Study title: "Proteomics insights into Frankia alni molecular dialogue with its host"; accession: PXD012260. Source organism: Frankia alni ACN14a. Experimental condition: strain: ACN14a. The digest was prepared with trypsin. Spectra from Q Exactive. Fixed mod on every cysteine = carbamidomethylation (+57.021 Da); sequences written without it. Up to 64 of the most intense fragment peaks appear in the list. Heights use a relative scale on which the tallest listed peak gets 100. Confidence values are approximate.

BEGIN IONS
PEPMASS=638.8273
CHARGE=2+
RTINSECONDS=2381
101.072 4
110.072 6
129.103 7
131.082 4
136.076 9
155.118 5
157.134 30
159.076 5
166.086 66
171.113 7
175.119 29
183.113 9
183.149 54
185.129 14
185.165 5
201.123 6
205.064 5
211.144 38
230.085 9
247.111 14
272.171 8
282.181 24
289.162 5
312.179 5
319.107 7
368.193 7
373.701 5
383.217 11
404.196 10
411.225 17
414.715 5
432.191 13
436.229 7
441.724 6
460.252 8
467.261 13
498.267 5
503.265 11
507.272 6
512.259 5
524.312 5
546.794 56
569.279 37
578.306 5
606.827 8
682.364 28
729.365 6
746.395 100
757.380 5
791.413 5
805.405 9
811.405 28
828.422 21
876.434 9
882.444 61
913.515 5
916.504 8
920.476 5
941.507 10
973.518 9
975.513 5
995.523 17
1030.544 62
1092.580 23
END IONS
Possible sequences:
1. VM[+15.9949]GGGLPAAAFGGR (confident)
PTMs: oxidation on M2
Elemental formula: C55H89N17O16S
Calculated mass: 1275.6394 Da
Precursor error: +0.5 ppm
Intensity explained: 28%
Cleavages seen: 9 of 13
Protein: Glutamate-1-semialdehyde 2,1-aminomutase (hemL, Q0RS03)
Organism: Frankia alni
Precursor neutral mass: 1275.640 Da
Ions assigned: 175.119 is y1, 183.113 is b2-CH4SO, 247.111 is b2, 289.162 is y3, 319.107 is int(M[+15.9949]GGG), 373.701 is y8²⁺, 436.229 is y4, 467.261 is b6-CH4SO, 507.272 is y5, 578.306 is y6, 606.827 is p-CH4SO²⁺, 729.365 is y8-NH3, 746.395 is y8, 916.504 is y10, 973.518 is y11, 1030.544 is y12
Another precursor seems to contribute: ALPLAELGEAHR, charge 2, m/z 638.85; its peaks: 185.129 is b2, 282.181 is b3, 312.179 is y2, 383.217 is y3, 512.259 is y4, 569.279 is y5, 682.364 is y6, 811.405 is y7, 882.444 is y8, 995.523 is y9, 1092.580 is y10